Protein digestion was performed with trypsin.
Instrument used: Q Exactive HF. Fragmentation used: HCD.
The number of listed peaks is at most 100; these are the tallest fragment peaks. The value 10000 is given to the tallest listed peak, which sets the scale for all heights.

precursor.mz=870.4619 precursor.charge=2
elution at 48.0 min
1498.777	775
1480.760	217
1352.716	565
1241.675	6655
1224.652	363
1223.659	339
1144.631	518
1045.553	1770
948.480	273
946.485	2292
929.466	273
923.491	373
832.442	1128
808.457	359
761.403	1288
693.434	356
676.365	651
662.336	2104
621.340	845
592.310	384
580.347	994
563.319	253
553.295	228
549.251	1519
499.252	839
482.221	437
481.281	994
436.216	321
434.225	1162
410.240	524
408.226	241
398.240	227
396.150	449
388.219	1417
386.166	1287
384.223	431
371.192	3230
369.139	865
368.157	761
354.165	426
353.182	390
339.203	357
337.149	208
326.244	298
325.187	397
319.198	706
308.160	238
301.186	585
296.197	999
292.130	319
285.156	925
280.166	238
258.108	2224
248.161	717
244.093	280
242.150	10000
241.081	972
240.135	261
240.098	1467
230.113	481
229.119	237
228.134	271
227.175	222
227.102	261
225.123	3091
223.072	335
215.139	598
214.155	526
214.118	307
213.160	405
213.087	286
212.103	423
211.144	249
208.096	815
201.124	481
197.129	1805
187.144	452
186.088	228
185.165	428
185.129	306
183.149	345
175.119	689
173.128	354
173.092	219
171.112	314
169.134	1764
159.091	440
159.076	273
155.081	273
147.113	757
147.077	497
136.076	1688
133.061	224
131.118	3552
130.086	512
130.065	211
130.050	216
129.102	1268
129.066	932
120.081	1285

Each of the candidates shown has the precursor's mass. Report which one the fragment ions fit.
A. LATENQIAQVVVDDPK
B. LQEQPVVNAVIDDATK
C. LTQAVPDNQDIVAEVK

LQEQPVVNAVIDDATK, labeled B.

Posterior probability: 99%
Identified fragments:
ion	m/z
y(1)-18	129.102
y(1)-17	130.086
y(1)	147.113
internal-AT-18	155.081
internal-PV-28	169.134
internal-AV	171.112
internal-AT	173.092
internal-VI-28	185.165
internal-NA	186.088
internal-PV	197.129
internal-ID-28	201.124
internal-VI	213.160
internal-VN	214.118
a(2)	214.155
b(2)-17	225.123
internal-ID	229.119
internal-QE-28	230.113
internal-QE-18	240.098
b(2)	242.150
y(2)	248.161
internal-QE	258.108
internal-VNA	285.156
internal-PVV	296.197
y(3)-18	301.186
y(3)	319.198
internal-QPV	325.187
b(3)-18	353.182
b(3)-17	354.165
internal-QEQ-18	368.157
b(3)	371.192
internal-VVNA	384.223
internal-QEQ	386.166
internal-NAVI	398.240
internal-PVVN	410.240
y(4)	434.225
internal-PVVNA	481.281
b(4)-17	482.221
b(4)	499.252
y(5)	549.251
internal-PVVNAV	580.347
y(12)^2+	621.340
y(6)	662.336
y(13)-18^2+	676.365
y(7)	761.403
y(8)	832.442
y(9)-17	929.466
y(9)	946.485
y(10)	1045.553
y(11)	1144.631
y(12)-18	1223.659
y(12)-17	1224.652
y(12)	1241.675
y(13)-17	1352.716
y(14)-18	1480.760
y(14)	1498.777